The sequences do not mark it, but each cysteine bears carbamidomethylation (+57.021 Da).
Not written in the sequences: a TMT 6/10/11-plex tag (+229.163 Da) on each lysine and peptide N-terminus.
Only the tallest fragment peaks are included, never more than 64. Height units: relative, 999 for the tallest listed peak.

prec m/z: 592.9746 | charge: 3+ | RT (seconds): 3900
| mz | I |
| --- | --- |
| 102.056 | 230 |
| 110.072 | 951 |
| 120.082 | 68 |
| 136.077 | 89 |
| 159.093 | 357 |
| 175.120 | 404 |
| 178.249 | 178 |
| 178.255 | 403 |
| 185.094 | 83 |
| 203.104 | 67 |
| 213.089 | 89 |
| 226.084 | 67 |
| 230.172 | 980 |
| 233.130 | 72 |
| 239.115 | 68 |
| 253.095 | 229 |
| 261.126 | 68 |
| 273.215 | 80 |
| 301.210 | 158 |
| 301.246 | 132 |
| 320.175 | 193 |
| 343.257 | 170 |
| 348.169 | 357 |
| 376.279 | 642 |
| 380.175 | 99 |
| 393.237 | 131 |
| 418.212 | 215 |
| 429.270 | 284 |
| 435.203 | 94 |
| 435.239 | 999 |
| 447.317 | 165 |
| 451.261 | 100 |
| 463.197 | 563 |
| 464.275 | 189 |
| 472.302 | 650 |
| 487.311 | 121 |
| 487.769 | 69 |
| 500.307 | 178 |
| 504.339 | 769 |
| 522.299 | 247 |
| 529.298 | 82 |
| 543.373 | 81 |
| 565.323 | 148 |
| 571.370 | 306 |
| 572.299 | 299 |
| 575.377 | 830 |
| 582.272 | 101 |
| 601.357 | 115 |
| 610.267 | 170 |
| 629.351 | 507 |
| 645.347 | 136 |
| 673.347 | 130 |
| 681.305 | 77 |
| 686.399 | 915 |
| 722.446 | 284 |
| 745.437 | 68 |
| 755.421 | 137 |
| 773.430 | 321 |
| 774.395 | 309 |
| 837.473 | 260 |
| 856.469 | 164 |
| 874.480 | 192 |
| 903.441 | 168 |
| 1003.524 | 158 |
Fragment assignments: y1 (175.120) | y3 (435.239) | y4 (572.299) | y5 (673.347) | y6 (774.395) | y7 (903.441) | b1 (343.257) | b2 (472.302) | b3 (571.370) | b4 (686.399) | b5 (773.430) | b6 (874.480) | b7 (1003.524) | y2-H2O (320.175) | y3-NH3 (418.212) | b5-H2O (755.421) | b6-H2O (856.469) | a3 (543.373) | a5 (745.437) | imm(E) (102.056) | imm(H) (110.072) | imm(Y) (136.077) | tag ion (230.172)
Peptide: LEVDSTETTHPYR
Confidence in the match: high
Other candidates: none close
PTMs: only the fixed ones
Calculated monoisotopic mass: 1775.8893 Da
Mass error: +7.1 ppm
Matched intensity: 48%
Bond coverage: 11 of 12
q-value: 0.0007
Measured neutral mass: 1775.902 Da
Residues whose order the peaks leave open: P11-Y12

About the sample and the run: The biological material was derived from Desulfitobacterium hafniense DCB-2. Conditions of this sample: strain: DCB-2; material: cells; extract: OFF-Gel peptide fraction; fraction: 02. Digestion enzyme: trypsin. Instrument: Orbitrap Fusion Lumos; fragmentation: HCD.